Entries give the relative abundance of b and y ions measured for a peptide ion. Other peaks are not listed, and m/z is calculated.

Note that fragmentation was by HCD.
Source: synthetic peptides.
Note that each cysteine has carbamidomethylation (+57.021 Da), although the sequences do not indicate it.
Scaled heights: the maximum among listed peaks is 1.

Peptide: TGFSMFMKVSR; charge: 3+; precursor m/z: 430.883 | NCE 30
159.076 (0.40) b2
175.119 (0.29) y1
245.161 (0.02) y4++
262.151 (0.22) y2
306.145 (0.02) b3
361.219 (0.38) y3
384.215 (0.41) y6++
449.736 (0.35) y7++
489.314 (0.57) y4
493.252 (1.00) y8++
566.786 (0.48) y9++
595.296 (0.61) y10++
620.355 (0.72) y5
767.423 (0.88) y6
898.464 (0.31) y7
985.496 (0.42) y8

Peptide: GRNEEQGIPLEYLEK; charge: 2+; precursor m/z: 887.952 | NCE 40
147.113 (0.42) y1
214.130 (0.08) b2
276.155 (0.28) y2
386.173 (0.03) b7++
389.239 (0.22) y3
442.715 (0.04) b8++
457.215 (0.14) b4
491.241 (0.03) b9++
552.303 (0.12) y4
586.258 (0.25) b5
681.345 (0.03) y5
714.317 (0.13) b6
771.338 (0.96) b7
884.422 (1.00) b8
891.482 (0.10) y7
1094.559 (0.16) b10
1223.601 (0.75) b11
1386.665 (0.11) b12

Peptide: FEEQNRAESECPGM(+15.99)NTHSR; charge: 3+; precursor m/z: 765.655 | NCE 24
262.151 (0.09) y2
277.118 (0.18) b2
381.172 (0.05) y6++
399.210 (0.08) y3
409.682 (0.04) y7++
458.209 (1.00) y8++
500.258 (0.04) y4
502.725 (0.09) b8++
538.224 (0.29) y9++
546.241 (0.05) b9++
602.745 (0.05) y10++
610.763 (0.13) b10++
614.300 (0.11) y5
646.261 (0.24) y11++
690.778 (0.25) b11++
739.304 (0.04) b12++
746.301 (0.04) y13++
761.336 (0.08) y6
767.815 (0.06) b13++
818.357 (0.13) y7
824.352 (0.04) y14++
875.401 (0.06) b7
881.373 (0.04) y15++
915.410 (0.74) y8
945.403 (0.08) y16++
1004.443 (0.24) b8
1009.924 (0.31) y17++
1017.407 (0.06) b17++
1060.923 (0.05) b18++
1074.445 (0.07) y18++
1075.441 (0.15) y9
1091.475 (0.07) b9
1220.518 (0.34) b10
1380.548 (0.36) b11

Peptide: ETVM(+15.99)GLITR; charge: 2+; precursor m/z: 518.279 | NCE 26
175.119 (0.10) y1
231.098 (0.10) b2
276.167 (0.33) y2
330.166 (0.04) b3
353.699 (0.21) y6++
389.251 (0.44) y3
403.234 (0.41) y7++
453.758 (0.05) y8++
477.201 (0.04) b4
502.335 (0.10) y4
559.356 (1.00) y5
647.307 (0.01) b6
706.392 (0.60) y6
805.460 (0.19) y7
906.508 (0.01) y8

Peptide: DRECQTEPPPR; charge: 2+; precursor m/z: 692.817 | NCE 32
175.119 (0.03) y1
272.135 (0.02) b2
272.172 (0.02) y2
369.224 (0.03) y3
401.178 (0.02) b3
460.182 (0.01) b7++
466.277 (1.00) y4
508.709 (0.01) b8++
557.235 (0.01) b9++
561.209 (0.01) b4
595.320 (0.01) y5
635.304 (0.59) y10++
689.267 (0.02) b5
696.367 (0.02) y6
790.315 (0.03) b6
824.426 (0.02) y7
919.357 (0.81) b7
984.457 (0.04) y8
1016.410 (0.03) b8
1113.499 (0.05) y9
1210.516 (0.01) b10

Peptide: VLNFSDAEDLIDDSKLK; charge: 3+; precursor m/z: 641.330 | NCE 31
147.113 (0.30) y1
213.160 (0.65) b2
260.197 (0.07) y2
327.203 (0.16) b3
474.271 (0.10) b4
475.324 (0.16) y4
590.351 (0.11) y5
623.830 (0.16) y11++
681.343 (0.12) y12++
705.378 (0.63) y6
724.859 (0.52) y13++
798.394 (0.50) y14++
818.462 (0.44) y7
855.415 (1.00) y15++
911.957 (0.29) y16++
931.546 (0.17) y8
991.437 (0.09) b9
1046.573 (0.26) y9
1175.615 (0.15) y10
1246.652 (0.13) y11
1361.679 (0.17) y12
1448.712 (0.17) y13

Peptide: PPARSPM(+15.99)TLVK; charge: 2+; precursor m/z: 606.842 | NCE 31
147.113 (0.96) y1
246.181 (0.46) y2
427.713 (0.18) b8++
484.255 (1.00) b9++
533.789 (0.60) b10++
558.316 (0.71) y10++
854.419 (0.10) b8
967.503 (0.39) b9
1066.571 (0.31) b10
1115.624 (0.14) y10